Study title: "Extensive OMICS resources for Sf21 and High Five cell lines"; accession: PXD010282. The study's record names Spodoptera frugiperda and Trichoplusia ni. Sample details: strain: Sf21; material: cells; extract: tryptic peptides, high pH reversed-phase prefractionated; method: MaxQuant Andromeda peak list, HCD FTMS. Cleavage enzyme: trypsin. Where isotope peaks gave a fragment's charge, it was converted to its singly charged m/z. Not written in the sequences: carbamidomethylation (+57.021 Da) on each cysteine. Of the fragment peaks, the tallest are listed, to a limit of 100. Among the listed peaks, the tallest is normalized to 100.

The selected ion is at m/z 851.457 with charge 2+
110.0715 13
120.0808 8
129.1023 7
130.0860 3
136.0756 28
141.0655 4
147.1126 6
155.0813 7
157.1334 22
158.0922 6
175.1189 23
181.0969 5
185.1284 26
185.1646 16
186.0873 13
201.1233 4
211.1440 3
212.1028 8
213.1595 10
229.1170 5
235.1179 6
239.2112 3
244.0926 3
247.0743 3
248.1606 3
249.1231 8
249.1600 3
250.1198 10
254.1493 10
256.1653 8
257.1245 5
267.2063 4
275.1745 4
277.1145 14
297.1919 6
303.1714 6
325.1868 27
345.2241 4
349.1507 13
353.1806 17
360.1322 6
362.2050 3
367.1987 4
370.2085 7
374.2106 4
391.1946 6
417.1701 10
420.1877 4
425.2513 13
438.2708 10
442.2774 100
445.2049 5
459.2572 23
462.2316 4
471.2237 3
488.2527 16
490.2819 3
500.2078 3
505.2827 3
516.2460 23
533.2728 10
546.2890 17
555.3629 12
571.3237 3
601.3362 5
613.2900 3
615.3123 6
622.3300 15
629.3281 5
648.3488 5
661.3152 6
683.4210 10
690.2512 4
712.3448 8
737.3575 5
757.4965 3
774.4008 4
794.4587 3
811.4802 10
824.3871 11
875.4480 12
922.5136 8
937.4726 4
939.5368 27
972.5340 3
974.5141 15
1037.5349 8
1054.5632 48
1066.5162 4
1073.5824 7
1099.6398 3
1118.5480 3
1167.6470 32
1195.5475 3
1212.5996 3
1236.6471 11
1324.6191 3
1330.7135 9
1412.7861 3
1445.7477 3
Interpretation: IVN(-17.03)GVYVVTLDSPNTK
Reliability: 0.70
Observed mass: 1700.899 Da
Labelled peaks:
129.1023 → y1-H2O
130.0860 → y1-NH3
136.0756 → Imm-Y
147.1126 → y1
185.1646 → a2
213.1595 → b2
248.1606 → y2
362.2050 → y3
367.1987 → b4
459.2572 → y4
546.2890 → y5
601.3362 → a6
629.3281 → b6
661.3152 → y6
774.4008 → y7
875.4480 → y8
974.5141 → y9
1073.5824 → y10
1236.6471 → y11